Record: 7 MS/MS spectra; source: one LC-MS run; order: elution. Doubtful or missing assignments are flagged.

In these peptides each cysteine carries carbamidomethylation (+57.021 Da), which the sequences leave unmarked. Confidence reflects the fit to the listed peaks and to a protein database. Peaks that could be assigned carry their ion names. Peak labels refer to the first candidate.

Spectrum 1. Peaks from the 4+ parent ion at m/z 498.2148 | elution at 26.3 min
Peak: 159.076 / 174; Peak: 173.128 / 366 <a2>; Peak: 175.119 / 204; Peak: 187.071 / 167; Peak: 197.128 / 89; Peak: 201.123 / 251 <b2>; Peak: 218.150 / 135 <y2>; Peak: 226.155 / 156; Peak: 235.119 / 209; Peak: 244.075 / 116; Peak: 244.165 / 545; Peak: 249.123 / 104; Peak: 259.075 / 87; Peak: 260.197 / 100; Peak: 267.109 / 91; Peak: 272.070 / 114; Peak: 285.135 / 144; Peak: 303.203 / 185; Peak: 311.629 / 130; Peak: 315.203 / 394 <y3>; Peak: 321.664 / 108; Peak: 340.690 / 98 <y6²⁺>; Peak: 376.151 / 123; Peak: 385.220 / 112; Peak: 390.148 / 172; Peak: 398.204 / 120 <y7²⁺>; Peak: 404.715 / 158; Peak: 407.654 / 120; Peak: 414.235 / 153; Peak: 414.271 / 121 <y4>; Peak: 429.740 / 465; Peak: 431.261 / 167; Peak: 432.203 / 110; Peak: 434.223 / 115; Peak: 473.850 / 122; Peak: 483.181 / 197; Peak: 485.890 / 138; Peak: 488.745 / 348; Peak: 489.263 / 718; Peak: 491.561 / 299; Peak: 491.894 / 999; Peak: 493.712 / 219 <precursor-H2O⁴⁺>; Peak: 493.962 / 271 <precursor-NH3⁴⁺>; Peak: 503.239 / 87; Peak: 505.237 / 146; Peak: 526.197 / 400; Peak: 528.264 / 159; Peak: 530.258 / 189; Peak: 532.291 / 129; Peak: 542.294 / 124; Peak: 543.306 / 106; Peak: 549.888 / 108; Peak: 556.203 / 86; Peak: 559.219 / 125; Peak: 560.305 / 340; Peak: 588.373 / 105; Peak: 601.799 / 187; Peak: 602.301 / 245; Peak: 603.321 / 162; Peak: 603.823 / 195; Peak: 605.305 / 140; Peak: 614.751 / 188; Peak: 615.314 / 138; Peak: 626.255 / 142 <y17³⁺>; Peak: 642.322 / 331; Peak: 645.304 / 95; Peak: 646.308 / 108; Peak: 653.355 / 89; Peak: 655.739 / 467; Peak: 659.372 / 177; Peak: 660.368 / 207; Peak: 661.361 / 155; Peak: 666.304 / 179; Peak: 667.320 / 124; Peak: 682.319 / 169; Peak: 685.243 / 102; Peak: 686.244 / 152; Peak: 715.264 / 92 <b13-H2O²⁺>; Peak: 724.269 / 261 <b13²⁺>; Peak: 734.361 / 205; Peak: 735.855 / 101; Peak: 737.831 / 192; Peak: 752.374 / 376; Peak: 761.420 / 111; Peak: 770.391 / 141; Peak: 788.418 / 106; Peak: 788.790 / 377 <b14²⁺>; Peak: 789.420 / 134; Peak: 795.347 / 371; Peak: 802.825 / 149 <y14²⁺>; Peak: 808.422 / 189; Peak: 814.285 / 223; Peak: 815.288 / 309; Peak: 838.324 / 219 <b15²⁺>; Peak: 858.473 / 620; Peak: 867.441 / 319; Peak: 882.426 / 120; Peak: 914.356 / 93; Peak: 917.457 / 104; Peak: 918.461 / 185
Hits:
1) LSGQPEEGETEDHEVPAK with a calcium ion in place of two protons (+37.947 Da); the site is not settled | 75%
Observed mass: 1988.830 Da

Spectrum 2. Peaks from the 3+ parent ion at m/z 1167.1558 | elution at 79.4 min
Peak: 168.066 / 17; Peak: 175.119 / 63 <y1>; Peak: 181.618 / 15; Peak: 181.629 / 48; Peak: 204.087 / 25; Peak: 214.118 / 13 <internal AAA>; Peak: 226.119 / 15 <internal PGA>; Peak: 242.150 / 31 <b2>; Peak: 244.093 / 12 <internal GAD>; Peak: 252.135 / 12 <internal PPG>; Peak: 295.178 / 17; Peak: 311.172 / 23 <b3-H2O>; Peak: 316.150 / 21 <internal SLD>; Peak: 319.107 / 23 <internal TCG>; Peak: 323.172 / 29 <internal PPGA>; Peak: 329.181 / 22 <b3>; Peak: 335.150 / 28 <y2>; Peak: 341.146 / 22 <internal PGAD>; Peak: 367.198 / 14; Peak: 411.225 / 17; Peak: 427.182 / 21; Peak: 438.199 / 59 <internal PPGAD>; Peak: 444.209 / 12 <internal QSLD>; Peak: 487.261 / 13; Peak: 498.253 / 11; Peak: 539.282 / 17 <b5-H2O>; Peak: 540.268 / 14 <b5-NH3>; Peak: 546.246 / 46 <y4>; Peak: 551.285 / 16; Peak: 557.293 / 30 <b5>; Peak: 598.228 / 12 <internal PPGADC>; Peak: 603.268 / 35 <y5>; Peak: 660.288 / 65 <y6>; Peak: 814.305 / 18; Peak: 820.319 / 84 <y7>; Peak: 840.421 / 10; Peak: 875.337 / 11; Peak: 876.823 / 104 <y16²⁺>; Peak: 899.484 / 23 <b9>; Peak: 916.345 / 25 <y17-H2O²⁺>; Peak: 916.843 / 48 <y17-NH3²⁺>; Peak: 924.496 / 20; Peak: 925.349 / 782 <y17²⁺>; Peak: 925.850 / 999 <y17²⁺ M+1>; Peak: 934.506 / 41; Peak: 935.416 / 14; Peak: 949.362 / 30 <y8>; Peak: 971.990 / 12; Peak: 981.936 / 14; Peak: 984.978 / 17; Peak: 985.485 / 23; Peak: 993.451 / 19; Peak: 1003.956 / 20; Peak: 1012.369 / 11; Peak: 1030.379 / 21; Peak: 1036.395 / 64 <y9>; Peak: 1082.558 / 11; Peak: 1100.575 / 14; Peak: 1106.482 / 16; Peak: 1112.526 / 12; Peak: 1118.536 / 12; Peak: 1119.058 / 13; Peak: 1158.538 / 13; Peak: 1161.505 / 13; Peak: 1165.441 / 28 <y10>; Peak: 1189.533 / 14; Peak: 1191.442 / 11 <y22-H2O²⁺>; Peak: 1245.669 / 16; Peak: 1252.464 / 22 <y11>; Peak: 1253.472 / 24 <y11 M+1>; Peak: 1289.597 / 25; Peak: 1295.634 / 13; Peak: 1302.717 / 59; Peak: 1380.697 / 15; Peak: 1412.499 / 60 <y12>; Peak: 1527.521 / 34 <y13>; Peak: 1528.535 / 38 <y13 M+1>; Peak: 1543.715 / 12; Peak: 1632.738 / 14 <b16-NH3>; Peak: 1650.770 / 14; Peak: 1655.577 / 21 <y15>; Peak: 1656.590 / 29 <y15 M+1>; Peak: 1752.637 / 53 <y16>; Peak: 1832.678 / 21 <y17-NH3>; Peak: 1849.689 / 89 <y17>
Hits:
1) LQSLDLSAAAEMTCGTPPGADCSESECGGPNCR at M+1 | 98%
Modifications: only the fixed ones; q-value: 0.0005; Observed mass: 3498.446 Da (M+1 peak); Order not shown by the fragments: L1-Q2, L4-D5, L6-A9, A10-T16, G19-A20, P30-N31

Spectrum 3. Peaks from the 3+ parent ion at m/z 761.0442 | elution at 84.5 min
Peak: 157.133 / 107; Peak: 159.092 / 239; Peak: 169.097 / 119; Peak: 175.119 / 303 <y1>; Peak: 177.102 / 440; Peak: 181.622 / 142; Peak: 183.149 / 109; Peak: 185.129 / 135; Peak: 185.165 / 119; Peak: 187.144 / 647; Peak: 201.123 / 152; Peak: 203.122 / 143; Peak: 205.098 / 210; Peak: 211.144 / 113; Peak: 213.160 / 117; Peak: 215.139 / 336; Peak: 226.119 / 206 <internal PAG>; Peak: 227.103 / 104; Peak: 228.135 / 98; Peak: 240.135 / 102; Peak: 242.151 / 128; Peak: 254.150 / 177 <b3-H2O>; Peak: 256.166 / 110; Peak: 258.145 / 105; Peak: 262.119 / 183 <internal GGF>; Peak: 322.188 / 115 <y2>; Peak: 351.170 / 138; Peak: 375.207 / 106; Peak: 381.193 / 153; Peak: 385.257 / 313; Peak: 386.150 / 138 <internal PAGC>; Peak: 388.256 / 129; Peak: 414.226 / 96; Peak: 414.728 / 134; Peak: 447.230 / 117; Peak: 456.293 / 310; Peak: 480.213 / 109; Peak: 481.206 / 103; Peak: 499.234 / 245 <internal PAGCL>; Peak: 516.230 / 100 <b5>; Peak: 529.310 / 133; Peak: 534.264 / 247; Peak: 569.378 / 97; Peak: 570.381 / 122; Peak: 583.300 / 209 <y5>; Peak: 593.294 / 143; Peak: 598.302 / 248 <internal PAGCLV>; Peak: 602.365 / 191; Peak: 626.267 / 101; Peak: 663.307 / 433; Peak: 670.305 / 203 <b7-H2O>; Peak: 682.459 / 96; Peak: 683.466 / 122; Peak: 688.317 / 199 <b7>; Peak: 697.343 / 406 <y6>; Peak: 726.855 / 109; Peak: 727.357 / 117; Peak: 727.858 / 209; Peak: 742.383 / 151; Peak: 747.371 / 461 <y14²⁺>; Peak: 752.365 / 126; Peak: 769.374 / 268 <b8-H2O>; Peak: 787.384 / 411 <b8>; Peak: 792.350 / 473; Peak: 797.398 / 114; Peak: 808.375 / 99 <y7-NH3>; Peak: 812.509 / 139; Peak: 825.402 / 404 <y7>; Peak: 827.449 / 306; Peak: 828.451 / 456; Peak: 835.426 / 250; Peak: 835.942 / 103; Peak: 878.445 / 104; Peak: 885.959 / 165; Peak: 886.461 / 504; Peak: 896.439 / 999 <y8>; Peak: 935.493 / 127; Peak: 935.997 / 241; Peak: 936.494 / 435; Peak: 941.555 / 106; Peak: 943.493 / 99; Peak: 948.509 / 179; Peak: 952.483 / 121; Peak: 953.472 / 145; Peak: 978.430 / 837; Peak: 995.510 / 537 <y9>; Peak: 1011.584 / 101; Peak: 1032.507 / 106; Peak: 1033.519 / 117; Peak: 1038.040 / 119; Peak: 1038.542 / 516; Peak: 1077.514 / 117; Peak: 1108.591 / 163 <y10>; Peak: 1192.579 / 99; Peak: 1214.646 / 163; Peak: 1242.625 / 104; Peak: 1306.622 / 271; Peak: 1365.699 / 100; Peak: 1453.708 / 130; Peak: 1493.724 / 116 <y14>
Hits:
1) ATVEDTAVPAGCLVAQNGGFFR at M+1 | 99%
Modifications: only the fixed ones; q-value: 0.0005; Source protein: N-acetylglucosamine-1-phosphodiester alpha-N-acetylglucosaminidase (Nagpa, A0A8C2QPA0); Observed mass: 2280.111 Da (M+1 peak); Order not shown by the fragments: A1-D5, T6-A7, P9-C12, G18-F20

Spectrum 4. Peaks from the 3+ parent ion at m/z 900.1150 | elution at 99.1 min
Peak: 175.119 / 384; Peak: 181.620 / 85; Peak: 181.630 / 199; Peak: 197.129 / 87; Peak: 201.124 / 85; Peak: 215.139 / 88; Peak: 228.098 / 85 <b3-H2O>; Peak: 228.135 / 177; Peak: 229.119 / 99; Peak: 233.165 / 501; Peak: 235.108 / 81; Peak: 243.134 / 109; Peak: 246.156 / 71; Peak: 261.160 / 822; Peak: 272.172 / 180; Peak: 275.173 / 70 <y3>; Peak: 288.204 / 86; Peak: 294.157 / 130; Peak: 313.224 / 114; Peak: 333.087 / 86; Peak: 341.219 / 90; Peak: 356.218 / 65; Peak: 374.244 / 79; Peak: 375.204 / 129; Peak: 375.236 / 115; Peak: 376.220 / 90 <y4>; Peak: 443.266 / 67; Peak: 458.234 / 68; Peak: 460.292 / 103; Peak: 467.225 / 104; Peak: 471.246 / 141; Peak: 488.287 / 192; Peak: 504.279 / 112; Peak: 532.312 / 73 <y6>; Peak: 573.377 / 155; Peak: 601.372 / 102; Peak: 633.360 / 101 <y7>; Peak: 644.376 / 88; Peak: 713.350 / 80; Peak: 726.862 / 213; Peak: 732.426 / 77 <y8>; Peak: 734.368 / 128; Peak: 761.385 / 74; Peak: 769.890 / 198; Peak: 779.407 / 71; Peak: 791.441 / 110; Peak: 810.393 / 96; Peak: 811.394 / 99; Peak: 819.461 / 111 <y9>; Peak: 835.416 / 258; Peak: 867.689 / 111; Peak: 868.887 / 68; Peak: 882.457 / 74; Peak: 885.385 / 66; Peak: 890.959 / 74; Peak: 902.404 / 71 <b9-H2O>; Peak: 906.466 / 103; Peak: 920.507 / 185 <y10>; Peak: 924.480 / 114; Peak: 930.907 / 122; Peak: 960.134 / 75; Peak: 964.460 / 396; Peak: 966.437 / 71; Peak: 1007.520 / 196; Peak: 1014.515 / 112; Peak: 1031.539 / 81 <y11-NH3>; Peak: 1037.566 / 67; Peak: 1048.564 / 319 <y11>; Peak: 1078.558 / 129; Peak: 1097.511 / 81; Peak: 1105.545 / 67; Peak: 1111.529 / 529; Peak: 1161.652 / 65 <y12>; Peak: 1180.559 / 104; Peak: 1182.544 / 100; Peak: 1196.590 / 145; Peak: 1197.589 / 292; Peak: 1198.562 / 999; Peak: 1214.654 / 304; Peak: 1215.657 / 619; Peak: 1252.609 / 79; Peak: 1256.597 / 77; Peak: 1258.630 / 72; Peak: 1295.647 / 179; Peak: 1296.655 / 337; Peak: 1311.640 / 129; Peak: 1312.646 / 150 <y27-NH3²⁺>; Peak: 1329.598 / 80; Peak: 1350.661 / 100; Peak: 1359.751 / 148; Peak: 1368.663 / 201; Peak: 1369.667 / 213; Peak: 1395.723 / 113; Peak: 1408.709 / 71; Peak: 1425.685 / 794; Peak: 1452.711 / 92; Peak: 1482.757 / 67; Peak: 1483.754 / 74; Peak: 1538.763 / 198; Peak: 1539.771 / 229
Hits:
1) GTSPFMDALTAN[+0.9840]GTATIQTSVTGVTAGK | 90%
Modifications: deamidation on N12; Source protein: Chromodomain Y-like protein (Cdyl, A0A8C2LHD5); Observed mass: 2697.323 Da; Order not shown by the fragments: G1-T16, G23-V24, A26-K28

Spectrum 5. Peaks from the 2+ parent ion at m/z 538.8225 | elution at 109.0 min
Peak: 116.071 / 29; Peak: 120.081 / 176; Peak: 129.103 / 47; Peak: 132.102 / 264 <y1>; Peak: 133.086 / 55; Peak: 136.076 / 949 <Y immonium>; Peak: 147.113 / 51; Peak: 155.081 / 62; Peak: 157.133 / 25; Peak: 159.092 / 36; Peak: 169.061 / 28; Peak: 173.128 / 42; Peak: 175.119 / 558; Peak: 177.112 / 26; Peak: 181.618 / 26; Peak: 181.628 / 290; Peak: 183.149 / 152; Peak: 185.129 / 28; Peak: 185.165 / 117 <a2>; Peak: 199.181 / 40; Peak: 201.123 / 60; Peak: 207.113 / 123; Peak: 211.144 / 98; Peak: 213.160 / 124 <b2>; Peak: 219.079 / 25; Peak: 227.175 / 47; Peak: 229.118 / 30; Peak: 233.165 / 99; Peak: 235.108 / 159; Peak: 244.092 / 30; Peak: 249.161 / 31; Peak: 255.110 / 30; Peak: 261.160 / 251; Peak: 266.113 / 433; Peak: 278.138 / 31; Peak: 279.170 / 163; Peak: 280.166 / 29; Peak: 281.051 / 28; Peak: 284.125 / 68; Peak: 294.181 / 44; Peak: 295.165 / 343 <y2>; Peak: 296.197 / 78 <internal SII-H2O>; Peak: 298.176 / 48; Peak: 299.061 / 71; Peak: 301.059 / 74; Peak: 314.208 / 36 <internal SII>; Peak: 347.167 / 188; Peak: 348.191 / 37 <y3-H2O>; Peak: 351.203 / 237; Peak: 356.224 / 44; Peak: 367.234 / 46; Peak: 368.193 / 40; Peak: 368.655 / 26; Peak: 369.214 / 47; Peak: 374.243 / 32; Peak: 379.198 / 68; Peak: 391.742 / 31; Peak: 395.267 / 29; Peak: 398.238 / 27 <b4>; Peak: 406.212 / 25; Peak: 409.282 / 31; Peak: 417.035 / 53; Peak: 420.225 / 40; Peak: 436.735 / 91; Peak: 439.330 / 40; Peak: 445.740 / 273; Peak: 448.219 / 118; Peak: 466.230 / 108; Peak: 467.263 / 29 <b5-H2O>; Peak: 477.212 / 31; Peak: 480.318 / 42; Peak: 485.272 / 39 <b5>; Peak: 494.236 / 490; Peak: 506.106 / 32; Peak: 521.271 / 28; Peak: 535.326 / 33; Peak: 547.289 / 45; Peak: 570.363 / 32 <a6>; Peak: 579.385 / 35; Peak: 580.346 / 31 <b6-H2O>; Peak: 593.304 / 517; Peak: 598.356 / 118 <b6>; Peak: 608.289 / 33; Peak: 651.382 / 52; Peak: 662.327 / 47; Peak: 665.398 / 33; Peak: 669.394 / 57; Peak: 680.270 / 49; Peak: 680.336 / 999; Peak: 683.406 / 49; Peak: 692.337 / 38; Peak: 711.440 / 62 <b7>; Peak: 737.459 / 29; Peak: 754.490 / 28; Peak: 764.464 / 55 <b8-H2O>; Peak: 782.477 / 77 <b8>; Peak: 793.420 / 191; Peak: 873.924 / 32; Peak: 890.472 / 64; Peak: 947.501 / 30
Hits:
1) LVGQSIIAYL | 95%
Modifications: none; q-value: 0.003; Source protein: Coatomer subunit alpha (Copa, G3H7Y0); Observed mass: 1075.630 Da; Order not shown by the fragments: L1-V2, G3-Q4

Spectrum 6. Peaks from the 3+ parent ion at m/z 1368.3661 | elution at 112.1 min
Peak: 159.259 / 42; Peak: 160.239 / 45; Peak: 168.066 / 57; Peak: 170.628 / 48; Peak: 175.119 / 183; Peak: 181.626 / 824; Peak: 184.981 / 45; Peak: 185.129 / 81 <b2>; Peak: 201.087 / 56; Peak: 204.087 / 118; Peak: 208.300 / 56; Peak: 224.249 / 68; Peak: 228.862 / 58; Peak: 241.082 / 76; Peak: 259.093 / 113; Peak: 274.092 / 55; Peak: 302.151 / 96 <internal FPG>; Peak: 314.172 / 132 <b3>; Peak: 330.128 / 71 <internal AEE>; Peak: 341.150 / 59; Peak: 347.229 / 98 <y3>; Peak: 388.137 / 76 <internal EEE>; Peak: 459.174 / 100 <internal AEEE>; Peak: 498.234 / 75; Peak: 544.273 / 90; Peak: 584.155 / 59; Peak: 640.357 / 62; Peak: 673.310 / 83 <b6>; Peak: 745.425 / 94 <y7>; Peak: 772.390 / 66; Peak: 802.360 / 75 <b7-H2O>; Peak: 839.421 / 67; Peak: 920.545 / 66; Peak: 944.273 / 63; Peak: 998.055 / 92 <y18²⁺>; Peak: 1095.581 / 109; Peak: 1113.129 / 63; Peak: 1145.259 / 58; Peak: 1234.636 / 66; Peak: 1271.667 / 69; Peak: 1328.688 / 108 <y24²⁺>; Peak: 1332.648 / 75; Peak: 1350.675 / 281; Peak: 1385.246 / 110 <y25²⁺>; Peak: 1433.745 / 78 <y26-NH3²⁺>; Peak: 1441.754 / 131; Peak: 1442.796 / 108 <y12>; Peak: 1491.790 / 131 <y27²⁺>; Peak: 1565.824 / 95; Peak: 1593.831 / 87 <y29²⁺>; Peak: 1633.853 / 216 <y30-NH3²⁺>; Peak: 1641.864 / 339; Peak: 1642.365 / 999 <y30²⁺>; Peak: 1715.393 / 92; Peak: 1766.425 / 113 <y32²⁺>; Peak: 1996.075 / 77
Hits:
1) LAEEETFPGFVNLN[+0.9840]STETQPAGVIDRWELLQAQALSK | 40%
2) LAEEETFPGFVNLNSTETQ[+0.9840]PAGVIDRWELLQAQALSK | 40%
The fragments leave the site open.
Observed mass: 4102.076 Da

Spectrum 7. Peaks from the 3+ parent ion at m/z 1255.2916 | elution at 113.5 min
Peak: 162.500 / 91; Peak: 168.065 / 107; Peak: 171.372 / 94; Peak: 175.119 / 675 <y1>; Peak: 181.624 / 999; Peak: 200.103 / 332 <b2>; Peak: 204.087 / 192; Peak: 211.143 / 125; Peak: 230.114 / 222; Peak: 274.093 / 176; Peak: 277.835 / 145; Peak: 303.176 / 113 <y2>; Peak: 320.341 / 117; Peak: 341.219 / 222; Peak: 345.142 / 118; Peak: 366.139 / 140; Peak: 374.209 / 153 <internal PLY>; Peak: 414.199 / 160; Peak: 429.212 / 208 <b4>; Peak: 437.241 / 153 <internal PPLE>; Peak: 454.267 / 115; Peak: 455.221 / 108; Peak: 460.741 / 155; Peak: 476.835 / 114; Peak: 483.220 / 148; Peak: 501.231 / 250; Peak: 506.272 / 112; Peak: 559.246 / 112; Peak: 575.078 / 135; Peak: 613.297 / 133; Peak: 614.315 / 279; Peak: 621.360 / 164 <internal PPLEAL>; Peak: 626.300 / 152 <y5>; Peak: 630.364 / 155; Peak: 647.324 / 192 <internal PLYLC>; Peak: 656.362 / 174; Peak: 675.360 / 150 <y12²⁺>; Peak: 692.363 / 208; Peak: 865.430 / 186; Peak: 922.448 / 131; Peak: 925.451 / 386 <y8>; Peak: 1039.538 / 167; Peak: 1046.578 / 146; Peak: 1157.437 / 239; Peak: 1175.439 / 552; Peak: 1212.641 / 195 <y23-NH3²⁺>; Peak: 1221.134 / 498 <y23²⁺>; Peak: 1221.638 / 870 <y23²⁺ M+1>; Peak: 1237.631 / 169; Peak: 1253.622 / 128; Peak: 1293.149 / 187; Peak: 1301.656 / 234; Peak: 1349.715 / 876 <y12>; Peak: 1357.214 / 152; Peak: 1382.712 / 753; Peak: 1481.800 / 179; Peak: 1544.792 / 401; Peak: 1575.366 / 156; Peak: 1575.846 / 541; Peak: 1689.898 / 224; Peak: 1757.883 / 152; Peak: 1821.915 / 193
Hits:
1) AQQTSCPLYLCPPLEALEDGGLPLTLGLEGEHQR at M+1 | 60%
Observed mass: 3762.853 Da (M+1 peak)

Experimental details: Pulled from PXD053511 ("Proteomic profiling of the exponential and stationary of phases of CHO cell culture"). The sample analysed here came from Cricetulus griseus. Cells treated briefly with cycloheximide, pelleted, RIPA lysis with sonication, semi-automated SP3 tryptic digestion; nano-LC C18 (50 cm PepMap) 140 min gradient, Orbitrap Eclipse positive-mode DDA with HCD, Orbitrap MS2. Conditions of this sample: strain: CHO-K1GS (non-antibody producing); material: cell pellet; medium: CD FortiCHO with 4 mM L-glutamine; treatment: cycloheximide before harvest; dose: 100 µg/ml for 5 min; time: 96 h (exponential phase). Proteolysis was carried out with trypsin. Fragmentation was carried out by HCD, with Orbitrap Eclipse as the instrument.